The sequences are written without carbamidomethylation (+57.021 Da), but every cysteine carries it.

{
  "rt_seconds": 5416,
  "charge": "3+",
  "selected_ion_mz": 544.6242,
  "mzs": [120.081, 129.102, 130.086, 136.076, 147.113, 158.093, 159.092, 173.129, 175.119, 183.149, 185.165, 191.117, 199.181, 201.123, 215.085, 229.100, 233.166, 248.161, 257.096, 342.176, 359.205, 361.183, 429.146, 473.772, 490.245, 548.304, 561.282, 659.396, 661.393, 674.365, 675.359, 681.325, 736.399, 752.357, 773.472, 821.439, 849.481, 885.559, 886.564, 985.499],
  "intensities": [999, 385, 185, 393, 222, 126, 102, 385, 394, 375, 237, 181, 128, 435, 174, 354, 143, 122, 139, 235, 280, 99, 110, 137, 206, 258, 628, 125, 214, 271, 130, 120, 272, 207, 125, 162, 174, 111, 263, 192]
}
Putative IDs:
1. VIEGQNGLFIAMPSR (0.90)
Mods: none | Chemical formula: C72H118N20O21S | Calculated mass: 1630.8501 Da | Error: +0.4 ppm | Residues the ladder does not order: V1-L8, P13-S14
Assignments:
- 120.08: F immonium
- 561.28: y5
- 175.12: y1
- 359.21: y3
- 674.37: y6
- 185.17: a2
- 342.18: y3-NH3
- 490.25: y4
- 821.44: y7
- 158.09: y1-NH3
- 681.33: b7-NH3

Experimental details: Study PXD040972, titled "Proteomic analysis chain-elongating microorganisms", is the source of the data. Digestion enzyme: trypsin. Precursors were fragmented using HCD; instrument: Q Exactive.